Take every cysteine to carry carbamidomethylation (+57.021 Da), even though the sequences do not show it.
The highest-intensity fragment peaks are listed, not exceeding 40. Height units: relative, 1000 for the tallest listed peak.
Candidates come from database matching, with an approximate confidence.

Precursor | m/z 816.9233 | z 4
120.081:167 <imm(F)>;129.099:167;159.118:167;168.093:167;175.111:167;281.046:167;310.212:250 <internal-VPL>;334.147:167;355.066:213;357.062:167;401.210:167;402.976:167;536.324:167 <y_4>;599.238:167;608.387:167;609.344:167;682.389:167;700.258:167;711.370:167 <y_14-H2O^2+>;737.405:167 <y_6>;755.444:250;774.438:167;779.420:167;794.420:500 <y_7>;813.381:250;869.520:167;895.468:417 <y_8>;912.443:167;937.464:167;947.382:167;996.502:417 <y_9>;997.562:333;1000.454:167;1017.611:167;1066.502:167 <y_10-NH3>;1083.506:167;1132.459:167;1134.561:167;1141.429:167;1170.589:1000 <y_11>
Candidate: SVPLVIGQFLEPVDEDSGIVSSTTGSNYVVR, 60%

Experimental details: The sample: organism: Schwanniomyces etchellsii; strain: CECT 11406; material: yeast cells. Enzyme used for proteolysis: trypsin. The mass spectrometer was TripleTOF 6600+.